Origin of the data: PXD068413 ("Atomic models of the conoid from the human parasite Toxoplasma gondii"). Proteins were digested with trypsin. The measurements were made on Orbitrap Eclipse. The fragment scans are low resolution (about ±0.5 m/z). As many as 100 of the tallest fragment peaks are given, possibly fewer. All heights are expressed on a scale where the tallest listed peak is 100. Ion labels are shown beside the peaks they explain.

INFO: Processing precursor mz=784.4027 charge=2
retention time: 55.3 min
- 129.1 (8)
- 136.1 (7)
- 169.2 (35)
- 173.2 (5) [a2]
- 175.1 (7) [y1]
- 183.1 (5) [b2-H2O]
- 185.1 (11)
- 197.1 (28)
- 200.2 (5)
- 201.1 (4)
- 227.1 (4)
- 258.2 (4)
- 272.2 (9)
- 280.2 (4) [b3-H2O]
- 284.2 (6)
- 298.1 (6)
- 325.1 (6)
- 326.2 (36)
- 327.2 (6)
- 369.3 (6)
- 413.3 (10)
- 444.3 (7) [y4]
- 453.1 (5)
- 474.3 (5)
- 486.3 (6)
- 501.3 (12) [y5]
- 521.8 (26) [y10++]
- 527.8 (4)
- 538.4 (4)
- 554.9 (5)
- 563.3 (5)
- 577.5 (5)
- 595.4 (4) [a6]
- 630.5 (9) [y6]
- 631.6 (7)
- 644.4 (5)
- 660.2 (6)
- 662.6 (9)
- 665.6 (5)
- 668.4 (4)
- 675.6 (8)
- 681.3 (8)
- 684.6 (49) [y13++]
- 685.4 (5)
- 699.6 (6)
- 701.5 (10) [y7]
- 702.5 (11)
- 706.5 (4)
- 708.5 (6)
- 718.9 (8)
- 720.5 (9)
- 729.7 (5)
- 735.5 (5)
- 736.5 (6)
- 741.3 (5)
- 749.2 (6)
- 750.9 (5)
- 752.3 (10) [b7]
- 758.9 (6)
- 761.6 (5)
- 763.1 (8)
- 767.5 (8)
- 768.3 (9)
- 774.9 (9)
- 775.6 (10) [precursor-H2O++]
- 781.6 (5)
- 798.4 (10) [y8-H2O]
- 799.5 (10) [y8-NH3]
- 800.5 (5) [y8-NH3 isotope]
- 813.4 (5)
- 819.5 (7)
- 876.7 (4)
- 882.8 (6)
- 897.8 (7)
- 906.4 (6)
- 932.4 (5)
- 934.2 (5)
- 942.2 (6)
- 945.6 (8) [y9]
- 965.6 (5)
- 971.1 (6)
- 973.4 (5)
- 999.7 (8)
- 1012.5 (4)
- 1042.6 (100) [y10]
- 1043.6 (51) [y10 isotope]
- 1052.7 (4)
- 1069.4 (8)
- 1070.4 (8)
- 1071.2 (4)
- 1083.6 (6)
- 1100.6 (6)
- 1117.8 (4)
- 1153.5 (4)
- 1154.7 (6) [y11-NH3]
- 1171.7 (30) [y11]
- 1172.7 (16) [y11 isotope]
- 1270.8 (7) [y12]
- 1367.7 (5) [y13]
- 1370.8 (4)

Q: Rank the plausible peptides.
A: LSPVEPEDAEGGLVR - 99%